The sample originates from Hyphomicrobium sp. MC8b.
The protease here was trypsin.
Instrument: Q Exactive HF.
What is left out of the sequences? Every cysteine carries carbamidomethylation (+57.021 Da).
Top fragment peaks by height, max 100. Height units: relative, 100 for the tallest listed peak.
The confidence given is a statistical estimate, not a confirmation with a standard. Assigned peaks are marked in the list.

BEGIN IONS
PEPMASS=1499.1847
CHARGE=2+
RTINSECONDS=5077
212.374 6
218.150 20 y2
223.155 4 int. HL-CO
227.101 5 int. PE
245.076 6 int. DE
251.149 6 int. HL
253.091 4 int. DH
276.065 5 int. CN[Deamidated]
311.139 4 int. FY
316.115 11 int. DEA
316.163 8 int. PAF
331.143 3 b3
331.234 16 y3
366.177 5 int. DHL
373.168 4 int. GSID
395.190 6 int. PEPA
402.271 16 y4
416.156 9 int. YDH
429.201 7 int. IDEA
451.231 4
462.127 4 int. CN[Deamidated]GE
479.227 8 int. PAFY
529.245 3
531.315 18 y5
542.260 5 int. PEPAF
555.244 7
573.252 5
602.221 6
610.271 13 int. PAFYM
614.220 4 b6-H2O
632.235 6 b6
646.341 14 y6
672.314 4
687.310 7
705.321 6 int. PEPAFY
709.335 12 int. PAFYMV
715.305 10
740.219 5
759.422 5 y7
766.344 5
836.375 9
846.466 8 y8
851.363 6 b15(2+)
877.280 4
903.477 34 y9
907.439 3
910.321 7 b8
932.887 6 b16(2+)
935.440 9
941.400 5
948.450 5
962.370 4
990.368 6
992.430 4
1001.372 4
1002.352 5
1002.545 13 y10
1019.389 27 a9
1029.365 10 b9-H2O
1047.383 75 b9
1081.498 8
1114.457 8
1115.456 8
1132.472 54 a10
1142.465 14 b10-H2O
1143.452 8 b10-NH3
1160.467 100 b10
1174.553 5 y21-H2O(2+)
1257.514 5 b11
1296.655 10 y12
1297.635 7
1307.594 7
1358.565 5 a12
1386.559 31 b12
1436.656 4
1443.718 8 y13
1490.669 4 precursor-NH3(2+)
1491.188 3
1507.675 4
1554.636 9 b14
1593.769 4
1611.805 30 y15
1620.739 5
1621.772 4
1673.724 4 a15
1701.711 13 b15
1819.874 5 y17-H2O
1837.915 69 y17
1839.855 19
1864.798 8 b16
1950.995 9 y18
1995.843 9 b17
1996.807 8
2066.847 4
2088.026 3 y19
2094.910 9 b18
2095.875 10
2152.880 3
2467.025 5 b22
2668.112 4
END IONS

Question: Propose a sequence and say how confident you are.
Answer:
1. GLCN[Deamidated]GEYDHLPEPAFYMVGSIDEAIAK, probability 0.95

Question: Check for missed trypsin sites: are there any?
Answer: No missed sites.